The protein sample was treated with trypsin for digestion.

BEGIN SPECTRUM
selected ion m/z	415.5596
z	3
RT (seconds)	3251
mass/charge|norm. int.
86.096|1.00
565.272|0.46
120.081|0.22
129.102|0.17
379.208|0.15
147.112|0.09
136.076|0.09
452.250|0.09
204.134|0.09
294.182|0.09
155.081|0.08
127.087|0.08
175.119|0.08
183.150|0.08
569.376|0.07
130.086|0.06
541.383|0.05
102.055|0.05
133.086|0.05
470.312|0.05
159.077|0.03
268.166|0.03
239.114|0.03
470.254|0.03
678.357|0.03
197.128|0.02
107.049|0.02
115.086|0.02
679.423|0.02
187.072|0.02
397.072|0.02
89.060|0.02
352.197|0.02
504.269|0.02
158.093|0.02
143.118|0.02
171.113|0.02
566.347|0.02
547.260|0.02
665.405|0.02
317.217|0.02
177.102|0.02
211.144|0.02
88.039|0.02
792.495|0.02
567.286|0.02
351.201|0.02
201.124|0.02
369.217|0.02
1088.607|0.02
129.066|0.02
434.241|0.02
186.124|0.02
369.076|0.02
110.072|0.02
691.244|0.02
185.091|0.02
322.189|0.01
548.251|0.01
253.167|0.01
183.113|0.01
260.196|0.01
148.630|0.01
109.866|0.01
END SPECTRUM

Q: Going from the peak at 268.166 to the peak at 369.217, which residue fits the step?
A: They sit 101.051 apart, and that matches threonine (T) (residue mass 101.048).

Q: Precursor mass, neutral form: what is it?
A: Computed: 1243.657 Da. Method: (m/z − 1.00728) × 3.

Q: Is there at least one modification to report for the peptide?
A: No, nothing to report.

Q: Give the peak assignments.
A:
  86.096 imm(L/I)
  102.055 imm(E)
  120.081 imm(F)
  127.087 a2
  143.118 IG-CO internal
  155.081 b2
  158.093 y1-NH3
  159.077 GE-CO internal
  171.113 IG internal
  175.119 y1
  183.150 PL-CO internal
  187.072 GE internal
  211.144 PL internal
  268.166 b3
  322.189 y2
  351.201 b4-H2O
  369.217 b4
  379.208 y3
  452.250 b5-H2O
  547.260 y5-H2O
  548.251 y5-NH3
  565.272 y5
  678.357 y6

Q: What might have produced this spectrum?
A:
1) GPLTTPIGEGFR, firm, 99%

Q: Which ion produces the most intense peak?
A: m/z 86.096 is labelled imm(L/I), which refers to the immonium ion of leucine or isoleucine.

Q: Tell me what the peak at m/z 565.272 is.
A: m/z: 565.272 | Ion: y5 | Description: the last 5 residues (GEGFR), charge 1+

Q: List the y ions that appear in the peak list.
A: y1, y2, y3, y5 and y6.

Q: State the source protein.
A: Isocitrate dehydrogenase [NADP] (icd, P56063, Helicobacter pylori), residues 111 to 122.